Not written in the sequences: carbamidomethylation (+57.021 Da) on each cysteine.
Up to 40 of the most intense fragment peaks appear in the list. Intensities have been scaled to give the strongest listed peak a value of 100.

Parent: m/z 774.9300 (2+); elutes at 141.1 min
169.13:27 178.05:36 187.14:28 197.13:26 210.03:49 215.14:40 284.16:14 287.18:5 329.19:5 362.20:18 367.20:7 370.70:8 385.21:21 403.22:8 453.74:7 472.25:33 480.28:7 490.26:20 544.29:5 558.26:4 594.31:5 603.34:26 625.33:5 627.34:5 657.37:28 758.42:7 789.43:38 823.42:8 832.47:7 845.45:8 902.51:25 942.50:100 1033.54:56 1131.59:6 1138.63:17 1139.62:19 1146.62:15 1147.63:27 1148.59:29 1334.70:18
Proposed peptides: {"LTSTIMLWLQTNK": "99%"}
Mods: none
Formula: C70H117N17O20S
Calculated monoisotopic mass: 1547.8382 Da
Precursor error: +4.7 ppm
Bond coverage: 8 of 12
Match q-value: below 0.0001
From protein: F-actin-capping protein subunit beta (cap-2, P34686)
Residues: 168-180
Measured neutral mass: 1547.845 Da
Order not fixed by the main ion series: L1-T2, S3-T4, T11-K13
Marked peaks: 362.20 y3, 490.26 y4, 603.34 y5, 789.43 y6, 902.51 y7, 1033.54 y8, 1146.62 y9, 1334.70 y11, 215.14 b2, 403.22 b4, 472.25 y4-H2O, 197.13 b2-H2O, 284.16 b3-H2O, 385.21 b4-H2O, 187.14 a2, 544.29 IMLW internal

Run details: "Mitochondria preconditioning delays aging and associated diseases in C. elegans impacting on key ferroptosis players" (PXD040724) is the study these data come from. The sample is from Caenorhabditis elegans. The sample: material: whole worms; extract: tryptic digest of worm lysate. The peptides come from proteins digested with trypsin. Recorded on Q Exactive.